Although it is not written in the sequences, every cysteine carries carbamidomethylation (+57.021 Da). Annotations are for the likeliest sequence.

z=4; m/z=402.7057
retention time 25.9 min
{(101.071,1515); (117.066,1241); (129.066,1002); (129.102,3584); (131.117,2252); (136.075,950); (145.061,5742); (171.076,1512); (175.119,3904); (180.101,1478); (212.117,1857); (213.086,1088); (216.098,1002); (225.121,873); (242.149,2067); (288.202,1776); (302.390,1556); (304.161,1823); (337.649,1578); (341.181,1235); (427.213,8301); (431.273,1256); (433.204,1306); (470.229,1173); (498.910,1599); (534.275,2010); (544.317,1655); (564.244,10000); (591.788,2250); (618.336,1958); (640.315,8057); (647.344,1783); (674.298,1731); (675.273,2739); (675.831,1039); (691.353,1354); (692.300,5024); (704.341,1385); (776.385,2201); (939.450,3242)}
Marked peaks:
m/z 175.12: y1
m/z 431.27: y3
m/z 647.34: y5
m/z 776.39: y6
m/z 939.45: y7
m/z 470.23: y7(2+)
m/z 534.28: y8(2+)
m/z 591.79: y9(2+)
m/z 640.32: y10(2+)
m/z 427.21: y10(3+)
m/z 675.83: y11(2+)
m/z 704.34: y12(2+)
m/z 498.91: y13(3+)
m/z 216.10: internal-SGA
m/z 341.18: internal-PDK
m/z 101.07: imm. Q
m/z 136.08: imm. Y
Peptide: ISGAPDKYESEKQR
How sure: 99%
Modifications: none; Monoisotopic mass: 1606.7951 Da; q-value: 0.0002; Protein match: Myelin-associated glycoprotein (Mag, P20917); Protein's organism: Mus musculus; Stretches of unproven order: S10-E11, K12-Q13

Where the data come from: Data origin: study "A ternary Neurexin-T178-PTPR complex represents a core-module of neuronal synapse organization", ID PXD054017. Organisms in this study: Mus musculus and Rattus norvegicus. Sample conditions: material: brain membrane fraction; treatment: none (input membranes); method: Q Exactive HF-X, HCD top25. For digestion, trypsin was used. How were the ions fragmented? By HCD.